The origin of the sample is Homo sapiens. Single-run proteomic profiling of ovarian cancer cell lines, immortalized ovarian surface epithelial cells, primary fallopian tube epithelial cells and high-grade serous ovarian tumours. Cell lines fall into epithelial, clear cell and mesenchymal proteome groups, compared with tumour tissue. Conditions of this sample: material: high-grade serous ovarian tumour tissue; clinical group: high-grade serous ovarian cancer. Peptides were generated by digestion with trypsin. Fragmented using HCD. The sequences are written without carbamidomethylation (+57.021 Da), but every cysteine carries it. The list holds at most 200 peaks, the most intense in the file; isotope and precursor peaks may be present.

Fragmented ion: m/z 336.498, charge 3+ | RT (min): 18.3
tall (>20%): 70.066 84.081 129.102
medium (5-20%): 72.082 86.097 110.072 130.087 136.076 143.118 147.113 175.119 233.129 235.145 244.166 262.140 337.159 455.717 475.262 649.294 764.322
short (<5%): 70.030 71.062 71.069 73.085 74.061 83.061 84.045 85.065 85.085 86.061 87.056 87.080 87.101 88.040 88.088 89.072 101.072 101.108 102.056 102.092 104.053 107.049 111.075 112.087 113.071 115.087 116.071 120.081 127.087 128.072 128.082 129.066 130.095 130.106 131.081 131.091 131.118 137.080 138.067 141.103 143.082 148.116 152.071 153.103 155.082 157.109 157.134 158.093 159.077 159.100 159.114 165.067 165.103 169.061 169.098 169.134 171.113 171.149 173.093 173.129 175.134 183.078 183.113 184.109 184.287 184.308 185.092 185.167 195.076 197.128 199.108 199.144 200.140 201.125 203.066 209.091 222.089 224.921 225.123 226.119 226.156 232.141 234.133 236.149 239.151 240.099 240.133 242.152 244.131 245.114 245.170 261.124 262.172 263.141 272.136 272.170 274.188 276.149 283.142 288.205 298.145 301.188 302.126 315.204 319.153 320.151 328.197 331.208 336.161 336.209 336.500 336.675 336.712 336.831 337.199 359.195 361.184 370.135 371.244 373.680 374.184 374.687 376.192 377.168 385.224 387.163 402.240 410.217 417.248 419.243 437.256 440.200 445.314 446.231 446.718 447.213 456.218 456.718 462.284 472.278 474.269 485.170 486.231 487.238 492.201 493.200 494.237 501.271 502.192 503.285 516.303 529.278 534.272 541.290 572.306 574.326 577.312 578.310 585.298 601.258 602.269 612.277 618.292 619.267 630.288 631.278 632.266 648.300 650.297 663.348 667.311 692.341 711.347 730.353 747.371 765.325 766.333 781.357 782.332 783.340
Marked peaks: imm P (70.066), imm P M+1 (71.069), imm V (72.082), imm V M+1 (73.085), y_1 2+ (74.061), imm K-NH3 (84.081), imm K-NH3 M+1 (85.085), imm D (88.040), imm K (101.108), imm R-NH3 (112.087), y_1-H2O (129.102), y_1-NH3 (130.087), y_1-H2O M+1 (130.106), imm Y (136.076), imm Y M+1 (137.080), y_1 (147.113), y_1 M+1 (148.116), a_2 (233.129), a_2 M+1 (234.133), YV-CO internal (235.145), YV-CO internal M+1 (236.149), y_2-H2O (244.131), y_2-NH3 (245.114), b_2 (261.124), y_2 (262.140), YV internal (263.141), RD internal (272.136), p 3+ (336.500), b_6 2+ (373.680), y_6 2+ (374.184), y_6 2+ M+1 (374.687), y_3 (377.168), RDD internal (387.163), YVR internal (419.243), y_7-H2O 2+ (446.718), y_7 2+ (455.717), y_7 2+ M+1 (456.218), y_7 2+ M+2 (456.718), VRDD internal (486.231), VRDD internal M+1 (487.238), y_4 (492.201), RDDD internal (502.192), YVRD internal (534.272), y_5-H2O (630.288), y_5-NH3 (631.278), y_5 (648.300), y_6 (747.371)
ID: PYVRDDDK
Confidence: 0.99
Close rivals: none
Chemical formula: C43H66N12O16
Cleavages seen: 7 of 7
Protein: Protein PRRC2C (PRRC2C, Q9Y520)
Precursor neutral mass: 1006.472 Da
Residues the ladder does not order: none